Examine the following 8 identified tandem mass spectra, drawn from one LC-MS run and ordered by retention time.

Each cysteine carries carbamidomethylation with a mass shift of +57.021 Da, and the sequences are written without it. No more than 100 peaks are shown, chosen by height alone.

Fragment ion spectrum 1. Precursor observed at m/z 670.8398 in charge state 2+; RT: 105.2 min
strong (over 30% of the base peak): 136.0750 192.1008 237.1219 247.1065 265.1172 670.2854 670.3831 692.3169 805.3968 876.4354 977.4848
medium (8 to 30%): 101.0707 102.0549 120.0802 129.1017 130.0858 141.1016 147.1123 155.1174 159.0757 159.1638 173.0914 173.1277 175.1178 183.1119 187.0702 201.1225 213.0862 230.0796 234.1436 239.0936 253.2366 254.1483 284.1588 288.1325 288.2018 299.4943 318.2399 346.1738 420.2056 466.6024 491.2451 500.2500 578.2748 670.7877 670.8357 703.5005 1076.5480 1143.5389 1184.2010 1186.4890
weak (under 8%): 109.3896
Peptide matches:
  YTVTAINSAGESK - 99%
Error: +2.3 ppm; Backbone bonds with an ion: 10 of 12
Peak identities: imm. E 102.05, y1-H2O 129.10, y1-NH3 130.09, imm. Y 136.08, y1 147.11, int. SA 159.08, int. TA 173.09, int. TV-CO 173.13, int. TV-H2O 183.11, int. GE 187.07, int. TV 201.12, y2 234.14, a2 237.12, b2-H2O 247.11, b2 265.12, b3-H2O 346.17, y4 420.21, y5 491.25, y6 578.27, precursor++ 670.84, y7 692.32, y8 805.40, y9 876.44, y10 977.48, y11 1076.55

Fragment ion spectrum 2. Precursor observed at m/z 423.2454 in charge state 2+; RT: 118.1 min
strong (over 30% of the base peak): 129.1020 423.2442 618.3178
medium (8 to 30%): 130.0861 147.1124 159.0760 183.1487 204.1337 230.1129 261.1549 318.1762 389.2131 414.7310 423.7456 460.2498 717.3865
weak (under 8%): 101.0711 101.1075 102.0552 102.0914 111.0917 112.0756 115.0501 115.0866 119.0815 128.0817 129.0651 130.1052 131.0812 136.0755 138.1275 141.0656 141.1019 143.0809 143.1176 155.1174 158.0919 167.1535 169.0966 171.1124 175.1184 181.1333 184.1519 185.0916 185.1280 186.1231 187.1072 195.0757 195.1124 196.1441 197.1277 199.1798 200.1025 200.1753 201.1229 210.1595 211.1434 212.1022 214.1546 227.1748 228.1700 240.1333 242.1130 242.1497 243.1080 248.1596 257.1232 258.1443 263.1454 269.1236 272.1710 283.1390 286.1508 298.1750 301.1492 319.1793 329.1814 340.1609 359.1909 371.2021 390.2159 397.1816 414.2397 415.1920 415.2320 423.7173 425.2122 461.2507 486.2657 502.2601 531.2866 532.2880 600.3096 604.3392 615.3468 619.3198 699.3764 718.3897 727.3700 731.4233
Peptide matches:
  KVSAAAGGGK - 99%
Error: -0.5 ppm; Backbone bonds with an ion: 9 of 9
Peak identities: int. AG-CO 101.07, a1 101.11, int. GG 115.05, int. AA-CO 115.09, int. AG 129.07, y1-H2O 129.10, y1-NH3 130.09, y1-H2O isotope 130.11, int. SA-CO 131.08, int. SA-H2O 141.07, int. AA 143.08, y1 147.11, int. SA 159.08, y2-H2O 186.12, y2-NH3 187.11, y5++ 195.11, int. AAG 200.10, a2 200.18, y2 204.13, b2-H2O 210.16, b2-NH3 211.14, int. SAA-H2O 212.10, b2 228.17, int. SAA 230.11, int. VSA-H2O 240.13, int. AGGG 243.11, int. AAGG 257.12, int. VSA 258.14, y3 261.15, b3-NH3 298.18, y4-NH3 301.15, y4 318.18, y4 isotope 319.18, int. VSAA 329.18, y5 389.21, y5 isotope 390.22, precursor-H2O++ 414.24, precursor-NH3++ 414.73, precursor-NH3++ isotope 415.23, precursor++ 423.24, precursor++ isotope 423.75, y6 460.25, y6 isotope 461.25, y7 531.29, y7 isotope 532.29, y8-H2O 600.31, y8 618.32, y8 isotope 619.32, b9 699.38, y9 717.39, y9 isotope 718.39

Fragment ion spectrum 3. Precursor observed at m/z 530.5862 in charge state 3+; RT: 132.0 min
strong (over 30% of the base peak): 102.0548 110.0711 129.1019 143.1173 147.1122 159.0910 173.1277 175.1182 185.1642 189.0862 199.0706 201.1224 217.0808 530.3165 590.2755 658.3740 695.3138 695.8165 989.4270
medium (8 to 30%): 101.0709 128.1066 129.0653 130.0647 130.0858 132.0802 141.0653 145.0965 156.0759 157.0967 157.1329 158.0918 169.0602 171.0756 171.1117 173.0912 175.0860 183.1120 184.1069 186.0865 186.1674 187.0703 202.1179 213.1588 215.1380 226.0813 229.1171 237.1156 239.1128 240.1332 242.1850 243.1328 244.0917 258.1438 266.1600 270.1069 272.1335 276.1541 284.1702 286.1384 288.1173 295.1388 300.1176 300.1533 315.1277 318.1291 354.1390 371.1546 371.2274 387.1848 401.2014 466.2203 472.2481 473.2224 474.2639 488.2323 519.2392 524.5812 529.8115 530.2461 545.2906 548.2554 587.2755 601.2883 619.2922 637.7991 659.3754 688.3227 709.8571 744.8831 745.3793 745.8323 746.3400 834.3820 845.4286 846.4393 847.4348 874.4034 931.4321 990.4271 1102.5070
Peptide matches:
  VTDTAIDWSESTHK - 99%
Error: -0.1 ppm; Backbone bonds with an ion: 12 of 13
Peak identities: imm. E 102.05, imm. H 110.07, y1-H2O 129.10, y1-NH3 130.09, y1 147.11, imm. W 159.09, a2 173.13, b2-H2O 183.11, y3-H2O++ 184.11, b2 201.12, y2-H2O 266.16, int. DTA-H2O 270.11, y2 284.17, int. DTA 288.12, int. TDT-H2O 300.12, int. AID 300.15, int. TDT 318.13, int. DTAI 401.20, y4 472.25, b5 488.23, precursor-H2O+++ 524.58, y10++ 587.28, y5 601.29, y11++ 637.80, y6 688.32, y12++ 695.31, y12++ isotope 695.82, y13++ 745.83, y13++ isotope 746.34, y7 874.40, y8 989.43, y8 isotope 990.43, y9 1102.51

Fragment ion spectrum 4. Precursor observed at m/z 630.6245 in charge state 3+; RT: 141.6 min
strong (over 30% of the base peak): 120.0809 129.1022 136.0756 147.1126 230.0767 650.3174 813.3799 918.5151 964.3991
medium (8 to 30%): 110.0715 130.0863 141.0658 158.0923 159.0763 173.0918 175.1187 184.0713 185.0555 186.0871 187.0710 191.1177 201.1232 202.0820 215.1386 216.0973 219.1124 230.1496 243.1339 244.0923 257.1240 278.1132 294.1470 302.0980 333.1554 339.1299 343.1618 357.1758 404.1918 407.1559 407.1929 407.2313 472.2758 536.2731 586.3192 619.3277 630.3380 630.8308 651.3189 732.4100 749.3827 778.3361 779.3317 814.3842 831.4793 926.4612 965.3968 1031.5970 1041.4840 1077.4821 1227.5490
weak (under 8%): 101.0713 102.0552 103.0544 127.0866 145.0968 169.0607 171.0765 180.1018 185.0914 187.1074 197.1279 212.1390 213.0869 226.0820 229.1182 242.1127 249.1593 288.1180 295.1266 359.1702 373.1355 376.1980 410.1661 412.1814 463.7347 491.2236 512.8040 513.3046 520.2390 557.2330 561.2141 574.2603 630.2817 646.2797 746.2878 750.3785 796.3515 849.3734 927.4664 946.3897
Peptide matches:
  FANASTADADLYNELM(+15.99)K - 99%
Error: +0.2 ppm; Backbone bonds with an ion: 14 of 16; Protein's organism: Brugia malayi
Peak identities: imm. E 102.06, imm. F 120.08, y1-H2O 129.10, y1-NH3 130.09, imm. Y 136.08, int. AS-H2O 141.07, int. TA-CO 145.10, y1 147.11, int. AN-CO 158.09, int. AS 159.08, int. TA 173.09, int. AN 186.09, int. AD 187.07, a2 191.12, int. DL-CO 201.12, int. EL-CO 215.14, int. NE-CO 216.10, b2 219.11, int. NE-H2O 226.08, int. DL 229.12, y2-CH4SO 230.15, int. EL 243.13, int. NE 244.09, int. ANA 257.12, int. YN 278.11, int. TAD 288.12, y2 294.15, int. DAD 302.10, b3 333.16, int. NEL 357.18, int. ADAD 373.14, a4 376.20, b4 404.19, int. YNE 407.16, y6++ 407.19, y3 407.23, y7++ 463.73, y4-CH4SO 472.28, b5 491.22, int. LYNE 520.24, y4 536.27, b6-H2O 574.26, y5-CH4SO 586.32, b7-NH3 646.28, y5 650.32, y5 isotope 651.32, y6-CH4SO 749.38, b8 778.34, y6-NH3 796.35, y6 813.38, y6 isotope 814.38, b9 849.37, y7 926.46, y7 isotope 927.47, b10-H2O 946.39, b10 964.40, b10 isotope 965.40, y8 1041.48, b11 1077.48, y10 1227.55
Looks chimeric with: NDISVLEETLK [z=2] - b2 230.08, b3 343.16, y5 619.33, y6 732.41, y7 831.48, y8 918.52, y9 1031.60

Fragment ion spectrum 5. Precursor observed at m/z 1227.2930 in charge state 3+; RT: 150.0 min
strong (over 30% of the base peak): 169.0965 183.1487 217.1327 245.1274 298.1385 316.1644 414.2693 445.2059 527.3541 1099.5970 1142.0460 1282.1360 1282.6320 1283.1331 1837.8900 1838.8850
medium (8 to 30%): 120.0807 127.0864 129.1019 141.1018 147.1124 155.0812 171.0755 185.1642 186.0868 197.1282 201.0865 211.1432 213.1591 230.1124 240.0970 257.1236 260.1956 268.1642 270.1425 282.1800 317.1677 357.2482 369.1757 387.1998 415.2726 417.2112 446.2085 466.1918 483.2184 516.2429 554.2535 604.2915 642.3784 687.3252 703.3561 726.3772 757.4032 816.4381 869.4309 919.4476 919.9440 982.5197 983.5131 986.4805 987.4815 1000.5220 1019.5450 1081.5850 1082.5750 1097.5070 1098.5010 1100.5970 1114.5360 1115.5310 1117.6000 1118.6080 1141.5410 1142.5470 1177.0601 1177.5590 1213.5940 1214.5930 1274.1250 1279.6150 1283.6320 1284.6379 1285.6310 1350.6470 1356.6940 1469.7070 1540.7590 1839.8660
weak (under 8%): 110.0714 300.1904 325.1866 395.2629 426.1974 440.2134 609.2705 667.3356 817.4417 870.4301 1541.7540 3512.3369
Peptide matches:
  IVSSSTQLTTVPIAPFAEPAEANAAVQNDDDLGPLK - 99%
Error: -1.5 ppm; Backbone bonds with an ion: 21 of 35; Protein's organism: Brugia malayi
Peak identities: imm. F 120.08, y1-H2O 129.10, y1 147.11, a2 185.16, b2 213.16, int. ANA 257.12, y2 260.20, int. LGP 268.16, b3-H2O 282.18, int. AEP 298.14, b3 300.19, int. APF 316.16, int. APF isotope 317.17, y3 357.25, int. AEPA 369.18, int. APFA 387.20, y4 414.27, y4 isotope 415.27, int. PFAE 445.21, int. PFAE isotope 446.21, int. PAEAN 483.22, y5 527.35, int. PAEANA 554.25, y6 642.38, b7 703.36, y7 757.40, b8 816.44, b8 isotope 817.44, y18++ 919.45, y18++ isotope 919.94, y9 986.48, y9 isotope 987.48, b10-H2O 1000.52, y10-NH3 1097.51, y10-NH3 isotope 1098.50, b11-H2O 1099.60, b11-H2O isotope 1100.60, y10 1114.54, y10 isotope 1115.53, b11 1117.60, b11 isotope 1118.61, y22++ 1141.54, y22++ isotope 1142.05, y22++ 2nd isotope 1142.55, y23++ 1177.06, y23++ isotope 1177.56, y11 1213.59, y11 isotope 1214.59, y25++ 1282.14, y25++ isotope 1282.63, y25++ 2nd isotope 1283.13, y25++ 3rd isotope 1283.63, y12 1284.64, y12 isotope 1285.63, y14 1469.71, y15 1540.76, y15 isotope 1541.75, y18 1837.89, y18 isotope 1838.89

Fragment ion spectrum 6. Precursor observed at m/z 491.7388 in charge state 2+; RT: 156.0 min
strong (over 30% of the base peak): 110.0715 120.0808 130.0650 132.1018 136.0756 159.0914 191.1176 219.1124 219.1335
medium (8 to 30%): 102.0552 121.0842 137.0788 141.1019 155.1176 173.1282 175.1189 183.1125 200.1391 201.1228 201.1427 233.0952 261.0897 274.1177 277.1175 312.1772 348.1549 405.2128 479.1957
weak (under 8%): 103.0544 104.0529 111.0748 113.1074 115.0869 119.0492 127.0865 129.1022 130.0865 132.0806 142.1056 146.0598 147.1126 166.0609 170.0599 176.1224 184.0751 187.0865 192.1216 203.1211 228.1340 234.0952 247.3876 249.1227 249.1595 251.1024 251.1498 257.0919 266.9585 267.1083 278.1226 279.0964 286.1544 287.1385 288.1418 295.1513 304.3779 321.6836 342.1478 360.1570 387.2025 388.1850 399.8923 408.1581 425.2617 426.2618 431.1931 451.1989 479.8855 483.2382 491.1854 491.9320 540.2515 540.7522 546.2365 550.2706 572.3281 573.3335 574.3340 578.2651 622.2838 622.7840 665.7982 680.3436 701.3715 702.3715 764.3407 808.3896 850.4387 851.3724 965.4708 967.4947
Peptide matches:
  AFEMVWSL - 99%
Error: +0.1 ppm; Backbone bonds with an ion: 6 of 7; Protein's organism: Brugia malayi
Peak identities: imm. E 102.06, imm. M 104.05, imm. F 120.08, imm. F isotope 121.08, y1 132.10, imm. W 159.09, a2 191.12, a2 isotope 192.12, y2-H2O 201.12, b2 219.11, y2 219.13, int. EMV-H2O 342.15, b3 348.15, int. EMV 360.16, y3-H2O 387.20, y3 405.21, int. FEM 408.16, a4 451.20, b4 479.20, int. EMVW 546.24, a5 550.27, b5 578.27, b6 764.34, b7 851.37

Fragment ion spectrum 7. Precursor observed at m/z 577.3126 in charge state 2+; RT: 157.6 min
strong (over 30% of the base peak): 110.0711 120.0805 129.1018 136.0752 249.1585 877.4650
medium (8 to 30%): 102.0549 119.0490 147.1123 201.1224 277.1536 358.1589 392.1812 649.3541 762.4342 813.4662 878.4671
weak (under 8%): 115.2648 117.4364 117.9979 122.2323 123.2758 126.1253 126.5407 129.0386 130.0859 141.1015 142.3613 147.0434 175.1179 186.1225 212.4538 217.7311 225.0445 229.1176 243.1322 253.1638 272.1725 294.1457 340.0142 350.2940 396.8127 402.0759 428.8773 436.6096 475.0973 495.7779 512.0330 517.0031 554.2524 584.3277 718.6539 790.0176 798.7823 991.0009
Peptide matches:
  YIDLELLM(+15.99)K - 99%
Error: +0.5 ppm; Backbone bonds with an ion: 6 of 8; Protein's organism: Brugia malayi
Peak identities: imm. E 102.05, y1-H2O 129.10, y1-NH3 130.09, imm. Y 136.08, y1 147.11, int. ID-CO 201.12, int. ID 229.12, int. LE 243.13, a2 249.16, b2 277.15, y2 294.15, int. DLE 358.16, b3 392.18, y8++ 495.78, y5 649.35, y6 762.43, y7-CH4SO 813.47, y7 877.47, y7 isotope 878.47

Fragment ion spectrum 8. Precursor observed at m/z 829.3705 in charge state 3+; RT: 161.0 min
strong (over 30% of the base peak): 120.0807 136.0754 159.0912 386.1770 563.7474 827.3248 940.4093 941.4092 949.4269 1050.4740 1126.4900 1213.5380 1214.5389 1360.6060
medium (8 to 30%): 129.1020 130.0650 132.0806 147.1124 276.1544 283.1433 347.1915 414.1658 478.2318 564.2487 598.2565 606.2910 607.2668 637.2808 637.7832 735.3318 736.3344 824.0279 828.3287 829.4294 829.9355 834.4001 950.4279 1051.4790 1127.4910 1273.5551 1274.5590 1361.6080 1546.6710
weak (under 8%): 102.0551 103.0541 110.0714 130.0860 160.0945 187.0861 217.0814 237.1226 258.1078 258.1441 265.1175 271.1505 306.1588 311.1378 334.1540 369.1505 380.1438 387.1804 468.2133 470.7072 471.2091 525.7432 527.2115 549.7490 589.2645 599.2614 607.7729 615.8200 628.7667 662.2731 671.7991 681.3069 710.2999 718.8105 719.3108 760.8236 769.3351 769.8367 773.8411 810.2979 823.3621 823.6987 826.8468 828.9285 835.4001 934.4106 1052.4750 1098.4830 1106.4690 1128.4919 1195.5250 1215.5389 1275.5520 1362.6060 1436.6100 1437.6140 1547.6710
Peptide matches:
  RNDPDNDLWFYTDVEQMAEK - 99%
Error: +1.6 ppm; Backbone bonds with an ion: 16 of 19
Peak identities: imm. E 102.06, imm. F 120.08, y1-H2O 129.10, y1-NH3 130.09, imm. Y 136.08, y1 147.11, imm. W 159.09, imm. W isotope 160.09, int. TD 217.08, int. YT-CO 237.12, int. EQ 258.11, y2-H2O 258.14, int. YT 265.12, b2 271.15, y2 276.15, int. FY-CO 283.14, int. WF-CO 306.16, int. FY 311.14, int. WF 334.15, y3 347.19, b3-NH3 369.15, int. YTD 380.14, b3 386.18, b3 isotope 387.18, b7++ 414.17, b8++ 470.71, b8++ isotope 471.21, y4 478.23, y9++ 525.74, int. FYTD 527.21, b9++ 563.75, b9++ isotope 564.25, y5-NH3 589.26, b5 598.26, b5 isotope 599.26, y5 606.29, y10++ 607.27, y10++ isotope 607.77, b10-NH3++ 628.77, b10++ 637.28, b10++ isotope 637.78, y11-H2O++ 671.80, b11-NH3++ 710.30, b11++ 718.81, b11++ isotope 719.31, y6 735.33, y6 isotope 736.33, b12-NH3++ 760.82, b12++ 769.34, b12++ isotope 769.84, y12++ 773.84, b7-NH3 810.30, precursor-H2O+++ 823.36, precursor-H2O+++ isotope 823.70, precursor-H2O+++ 2nd isotope 824.03, b13++ 826.85, b7 827.32, b7 isotope 828.33, y7 834.40, y7 isotope 835.40, b8 940.41, b8 isotope 941.41, y8 949.43, y8 isotope 950.43, y9 1050.47, y9 isotope 1051.48, y9 2nd isotope 1052.48, b9 1126.49, b9 isotope 1127.49, b9 2nd isotope 1128.49, y10-H2O 1195.53, y10 1213.54, y10 isotope 1214.54, y10 2nd isotope 1215.54, b10 1273.56, b10 isotope 1274.56, b10 2nd isotope 1275.55, y11 1360.61, y11 isotope 1361.61, y11 2nd isotope 1362.61, b11 1436.61, b11 isotope 1437.61, y12 1546.67, y12 isotope 1547.67

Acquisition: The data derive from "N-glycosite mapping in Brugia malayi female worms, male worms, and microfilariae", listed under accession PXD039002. The sample comes from Brugia malayi. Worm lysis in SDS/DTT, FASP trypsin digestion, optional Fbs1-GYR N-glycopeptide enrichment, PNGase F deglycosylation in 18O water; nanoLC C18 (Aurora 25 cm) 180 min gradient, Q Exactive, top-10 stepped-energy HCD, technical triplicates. Sample conditions: material: whole worms; time: adult male; treatment: PNGase F deglycosylation in 18O water; extract: total tryptic peptides (no enrichment). Enzyme used for proteolysis: trypsin. These spectra were measured on Q Exactive.